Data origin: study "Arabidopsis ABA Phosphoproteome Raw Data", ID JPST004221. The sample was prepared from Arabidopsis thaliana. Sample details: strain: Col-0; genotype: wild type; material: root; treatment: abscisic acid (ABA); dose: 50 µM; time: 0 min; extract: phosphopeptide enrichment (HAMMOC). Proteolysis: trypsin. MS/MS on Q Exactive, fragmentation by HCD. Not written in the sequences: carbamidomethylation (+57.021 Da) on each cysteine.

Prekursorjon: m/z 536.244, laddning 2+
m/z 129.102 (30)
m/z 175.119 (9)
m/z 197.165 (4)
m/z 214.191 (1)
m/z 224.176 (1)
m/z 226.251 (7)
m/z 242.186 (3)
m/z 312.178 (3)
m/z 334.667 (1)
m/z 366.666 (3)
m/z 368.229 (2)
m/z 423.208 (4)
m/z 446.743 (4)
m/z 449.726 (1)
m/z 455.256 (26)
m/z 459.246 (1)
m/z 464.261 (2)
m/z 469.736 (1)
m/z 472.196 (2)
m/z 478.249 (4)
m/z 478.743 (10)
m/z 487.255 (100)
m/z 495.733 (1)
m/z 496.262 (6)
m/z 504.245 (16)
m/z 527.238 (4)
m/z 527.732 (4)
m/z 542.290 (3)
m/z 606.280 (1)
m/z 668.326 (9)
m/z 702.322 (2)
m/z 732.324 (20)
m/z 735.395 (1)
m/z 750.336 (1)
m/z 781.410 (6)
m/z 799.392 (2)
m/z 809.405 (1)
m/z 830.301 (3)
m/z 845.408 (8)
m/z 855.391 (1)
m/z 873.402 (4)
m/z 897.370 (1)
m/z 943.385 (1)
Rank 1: KIGS(ph)M(ox)FHR
Conf.: almost certain, 99%
Elemental formula: C43H71N14O14PS
Theoretical neutral mass: 1070.4733 Da
Share of listed intensity explained: 60%
Bonds covered: 6 of 7
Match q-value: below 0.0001
Residues whose order the peaks leave open: G3-S4
Fragment ions: 175.119 [y1], 214.191 [a2], 224.176 [b2-H2O], 242.186 [b2], 312.178 [y2], 366.666 [y6-H3PO4++], 368.229 [b4-H3PO4], 423.208 [y7-H3PO4++], 459.246 [y3], 472.196 [y7++], 487.255 [precursor-H3PO4++], 504.245 [precursor-CH4SO++], 527.238 [precursor-H2O++], 527.732 [precursor-NH3++], 606.280 [y4], 732.324 [y6-H3PO4], 799.392 [b7-H3PO4], 830.301 [y6], 845.408 [y7-H3PO4], 897.370 [b7], 943.385 [y7]